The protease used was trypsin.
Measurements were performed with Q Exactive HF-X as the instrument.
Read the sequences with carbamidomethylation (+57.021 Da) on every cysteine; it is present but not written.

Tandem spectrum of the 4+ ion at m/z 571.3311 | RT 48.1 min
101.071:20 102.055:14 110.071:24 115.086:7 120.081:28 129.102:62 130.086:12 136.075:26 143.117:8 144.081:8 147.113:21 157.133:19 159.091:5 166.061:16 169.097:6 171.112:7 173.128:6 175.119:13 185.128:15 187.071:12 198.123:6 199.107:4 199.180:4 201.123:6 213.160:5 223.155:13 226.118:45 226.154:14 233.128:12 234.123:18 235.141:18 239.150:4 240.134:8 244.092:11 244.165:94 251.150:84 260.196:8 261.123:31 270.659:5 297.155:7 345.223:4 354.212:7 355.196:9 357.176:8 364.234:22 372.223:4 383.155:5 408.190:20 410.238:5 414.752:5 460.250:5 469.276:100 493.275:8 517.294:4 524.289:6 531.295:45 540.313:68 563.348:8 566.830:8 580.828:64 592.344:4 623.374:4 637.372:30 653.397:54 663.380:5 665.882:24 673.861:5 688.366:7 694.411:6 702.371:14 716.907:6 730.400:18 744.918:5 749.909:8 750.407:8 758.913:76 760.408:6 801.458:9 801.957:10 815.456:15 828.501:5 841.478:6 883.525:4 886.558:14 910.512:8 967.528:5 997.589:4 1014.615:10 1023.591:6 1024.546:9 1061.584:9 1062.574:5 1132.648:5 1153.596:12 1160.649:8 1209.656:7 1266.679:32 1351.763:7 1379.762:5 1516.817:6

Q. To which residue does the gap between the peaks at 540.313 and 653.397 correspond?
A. gap=113.084; residue=leucine or isoleucine (L/I); residue mass=113.084

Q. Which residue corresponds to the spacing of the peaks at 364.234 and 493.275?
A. They sit 129.041 apart, and that matches glutamate (E) (residue mass 129.043).

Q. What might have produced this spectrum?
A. LHLEGNRLQVLGEGLLAPQPK
Probability correct: 99%
Alternative assignments: none in contention

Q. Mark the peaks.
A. 469.28 y4, 244.17 y2, 251.15 b2, 758.91 b14 2+, 540.31 y5, 580.83 b10 2+, 129.10 y1-H2O, 653.40 y6, 531.30 b9 2+, 226.12 internal-PQ, 637.37 b11 2+, 110.07 imm. H, 665.88 b12 2+, 364.23 b3, 147.11 y1, 101.07 imm. Q, 157.13 internal-LA-CO, 235.14 y4 2+, 730.40 b13 2+, 185.13 internal-LA, 815.46 b15 2+, 226.15 y2-H2O, 102.06 imm. E, 223.16 a2, 187.07 internal-EG, 130.09 y1-NH3, 244.09 internal-GEG, 355.20 y3-NH3, 1061.58 b9, 1160.65 b10, 566.83 p-H2O 4+, 143.12 internal-LG-CO, 750.41 b14-NH3 2+, 493.28 b4, 749.91 b14-H2O 2+, 357.18 internal-LGEG, 171.11 internal-LG, 354.21 y3-H2O, 297.16 internal-APQ, 1516.82 b14, 198.12 internal-PQ-CO, 169.10 internal-AP, 270.66 y5 2+, 410.24 internal-LAPQ, 213.16 internal-VL, 372.22 y3